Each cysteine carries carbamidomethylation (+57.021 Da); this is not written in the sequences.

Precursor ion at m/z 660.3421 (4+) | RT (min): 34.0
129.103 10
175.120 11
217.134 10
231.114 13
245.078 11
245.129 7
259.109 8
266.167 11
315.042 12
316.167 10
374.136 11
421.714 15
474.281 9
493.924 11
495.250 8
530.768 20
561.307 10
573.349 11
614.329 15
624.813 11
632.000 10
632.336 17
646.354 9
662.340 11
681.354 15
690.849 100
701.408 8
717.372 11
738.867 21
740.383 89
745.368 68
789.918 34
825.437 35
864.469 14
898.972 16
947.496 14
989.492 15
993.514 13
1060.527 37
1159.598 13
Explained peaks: y1 at 175.120, int PF-CO at 217.134, int PF at 245.129, int PFA at 316.167, b7++ at 421.714, y4 at 474.281, y13+++ at 493.924, b8++ at 495.250, b9++ at 530.768, y9++ at 561.307, y5 at 573.349, b5 at 614.329, y17+++ at 632.000, y17+++ M+1 at 632.336, y11++ at 662.340, y12++ at 690.849, y6 at 701.408, a6 at 717.372, y13++ at 740.383, b6 at 745.368, y14++ at 789.918, y15++ at 825.437, y7 at 864.469, y16++ at 898.972, y17++ at 947.496, b8 at 989.492, y8 at 993.514, b9 at 1060.527, b10 at 1159.598
Peptide: IRQESMPFAVVGSDKEYQVNGKR [99%]
Modifications: none; Protein: Neuronal-specific septin-3 (SEPTIN3, Q9UH03)

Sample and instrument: The sample was prepared from Homo sapiens. Protease used: trypsin. Fragmentation was done with HCD.